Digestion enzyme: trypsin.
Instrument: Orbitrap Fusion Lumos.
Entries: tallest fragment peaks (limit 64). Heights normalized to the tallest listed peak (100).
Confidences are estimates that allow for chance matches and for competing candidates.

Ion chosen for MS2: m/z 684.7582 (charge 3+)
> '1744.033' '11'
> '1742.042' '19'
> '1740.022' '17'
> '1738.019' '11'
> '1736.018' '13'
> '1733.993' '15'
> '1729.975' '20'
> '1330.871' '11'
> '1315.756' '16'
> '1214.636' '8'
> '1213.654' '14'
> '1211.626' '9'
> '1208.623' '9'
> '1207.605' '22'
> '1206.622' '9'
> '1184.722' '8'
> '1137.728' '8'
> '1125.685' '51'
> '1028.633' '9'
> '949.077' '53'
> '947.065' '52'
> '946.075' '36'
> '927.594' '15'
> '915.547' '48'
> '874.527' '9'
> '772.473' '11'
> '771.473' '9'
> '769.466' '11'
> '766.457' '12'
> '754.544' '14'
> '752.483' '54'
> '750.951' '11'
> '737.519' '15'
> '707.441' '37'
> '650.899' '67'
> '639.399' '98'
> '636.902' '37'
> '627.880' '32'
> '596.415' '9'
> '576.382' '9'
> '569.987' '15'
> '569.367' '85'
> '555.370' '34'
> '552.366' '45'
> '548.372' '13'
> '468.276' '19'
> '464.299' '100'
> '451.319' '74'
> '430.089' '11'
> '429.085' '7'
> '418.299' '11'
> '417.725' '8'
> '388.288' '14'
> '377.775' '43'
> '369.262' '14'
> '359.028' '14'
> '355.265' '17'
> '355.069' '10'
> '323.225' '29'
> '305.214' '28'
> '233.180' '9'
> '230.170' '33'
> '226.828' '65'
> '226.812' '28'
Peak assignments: 305.21 [cleaved tag] | 369.26 [b1(2+)] | 451.32 [y1] | 464.30 [b2(2+)] | 552.37 [y2] | 569.37 [b4(2+)] | 639.40 [y3] | 650.90 [b5(2+)] | 707.44 [b6(2+)] | 737.52 [b1] | 750.95 [b7(2+)] | 752.48 [y4] | 915.55 [y5] | 927.59 [b2] | 1028.63 [y6] | 1125.69 [y7] | 1137.73 [b4] | 1315.76 [y8]
Proposed sequence: [TMTpro]-K[TMTpro]W[Trp->Kynurenin]PLYLSTK[TMTpro] 90%
Chemical formula: C79[13C]21H161N15[15N]6O23 | Calculated monoisotopic mass: 2051.2601 Da | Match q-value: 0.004 | Source protein: Isocitrate dehydrogenase [NADP] (icdA, Q6MH39) | Protein positions: 203-211